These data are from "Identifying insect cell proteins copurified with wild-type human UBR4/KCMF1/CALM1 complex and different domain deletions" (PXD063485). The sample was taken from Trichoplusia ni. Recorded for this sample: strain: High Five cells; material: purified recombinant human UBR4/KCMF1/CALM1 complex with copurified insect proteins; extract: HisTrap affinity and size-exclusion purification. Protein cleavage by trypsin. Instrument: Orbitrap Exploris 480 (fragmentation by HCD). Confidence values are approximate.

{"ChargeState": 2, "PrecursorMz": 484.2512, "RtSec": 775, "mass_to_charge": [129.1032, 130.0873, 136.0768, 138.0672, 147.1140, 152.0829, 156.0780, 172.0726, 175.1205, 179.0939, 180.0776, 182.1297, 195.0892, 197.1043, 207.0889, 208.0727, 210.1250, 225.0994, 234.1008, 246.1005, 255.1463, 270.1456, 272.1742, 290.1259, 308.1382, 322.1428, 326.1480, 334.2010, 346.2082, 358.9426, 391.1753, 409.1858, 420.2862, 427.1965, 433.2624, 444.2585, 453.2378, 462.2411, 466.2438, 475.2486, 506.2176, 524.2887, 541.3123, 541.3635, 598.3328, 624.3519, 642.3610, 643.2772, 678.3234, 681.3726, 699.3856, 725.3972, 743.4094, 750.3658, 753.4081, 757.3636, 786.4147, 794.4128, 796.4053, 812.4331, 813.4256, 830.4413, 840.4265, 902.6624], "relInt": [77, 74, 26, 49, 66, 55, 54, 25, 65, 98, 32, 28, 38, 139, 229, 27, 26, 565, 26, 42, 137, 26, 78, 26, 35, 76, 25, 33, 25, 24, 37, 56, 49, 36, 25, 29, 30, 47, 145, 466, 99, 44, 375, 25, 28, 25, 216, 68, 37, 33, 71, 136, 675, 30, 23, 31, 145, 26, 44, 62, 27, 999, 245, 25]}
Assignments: 175.12 -> y1 +R, 272.17 -> y2 +P, 444.26 -> y4 +AT, 541.31 -> y5 +P, 642.36 -> y6 +T, 743.41 -> y7 +T, 830.44 -> y8 +S, 225.10 -> b2 +HS, 326.15 -> b3 +T, 427.20 -> b4 +T, 255.15 -> y2-NH3, 524.29 -> y5-NH3, 624.35 -> y6-H2O, 725.40 -> y7-H2O, 812.43 -> y8-H2O, 207.09 -> b2-H2O, 308.14 -> b3-H2O, 409.19 -> b4-H2O, 678.32 -> b7-H2O, 197.10 -> a2, 475.25 -> prec-H2O^2, 270.15 -> internal TPA
Best match: HSTTPATPR
ID confidence: high
Mods: none
Elemental formula: C40H66N14O14
Calculated monoisotopic mass: 966.4883 Da
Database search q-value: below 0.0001
Species: Trichoplusia ni
Neutral mass: 966.488 Da